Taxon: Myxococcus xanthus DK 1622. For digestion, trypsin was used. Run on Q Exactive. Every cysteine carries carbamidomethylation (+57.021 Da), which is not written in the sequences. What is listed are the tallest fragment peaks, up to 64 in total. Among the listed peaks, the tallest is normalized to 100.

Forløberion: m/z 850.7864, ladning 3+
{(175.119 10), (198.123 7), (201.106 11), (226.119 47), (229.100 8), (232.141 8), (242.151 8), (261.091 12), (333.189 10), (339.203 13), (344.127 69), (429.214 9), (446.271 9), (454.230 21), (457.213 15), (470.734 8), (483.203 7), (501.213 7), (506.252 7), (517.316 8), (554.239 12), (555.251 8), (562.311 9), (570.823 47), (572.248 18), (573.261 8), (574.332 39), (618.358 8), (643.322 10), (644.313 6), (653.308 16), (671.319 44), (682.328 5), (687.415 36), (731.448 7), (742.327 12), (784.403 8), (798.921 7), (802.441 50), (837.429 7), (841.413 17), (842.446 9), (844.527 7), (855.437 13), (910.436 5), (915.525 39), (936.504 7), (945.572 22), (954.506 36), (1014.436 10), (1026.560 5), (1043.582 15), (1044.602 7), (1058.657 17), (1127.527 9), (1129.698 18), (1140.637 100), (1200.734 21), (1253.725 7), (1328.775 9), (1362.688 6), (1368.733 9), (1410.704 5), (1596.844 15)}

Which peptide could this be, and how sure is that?
VAIPMGGGTAVPMDLPQIDLGALTGR, firm

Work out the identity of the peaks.
175.119 y1; 198.123 PQ-CO internal; 201.106 PM-CO internal; 226.119 PQ internal; 229.100 PM internal; 232.141 y2; 242.151 QI internal; 333.189 y3; 339.203 LPQ internal; 344.127 PMD internal; 446.271 y4; 454.230 DLPQ internal; 457.213 PMDL internal; 501.213 PMGGGT internal; 517.316 y5; 562.311 y11-NH3 2+; 570.823 y11 2+; 574.332 y6; 618.358 y12-H2O 2+; 687.415 y7; 784.403 b9; 798.921 y15 2+; 802.441 y8; 837.429 b10-H2O; 855.437 b10; 915.525 y9; 936.504 b11-H2O; 954.506 b11; 1026.560 y10-NH3; 1043.582 y10; 1140.637 y11; 1253.725 y12; 1368.733 y13; 1410.704 b15; 1596.844 y15

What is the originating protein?
Uncharacterized protein (MXAN_2502, Q1D9F2), residues 205 to 230.

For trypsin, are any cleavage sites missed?
Zero missed sites.

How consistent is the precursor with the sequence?
Calculated m/z: 850.7855; error: +1.1 ppm.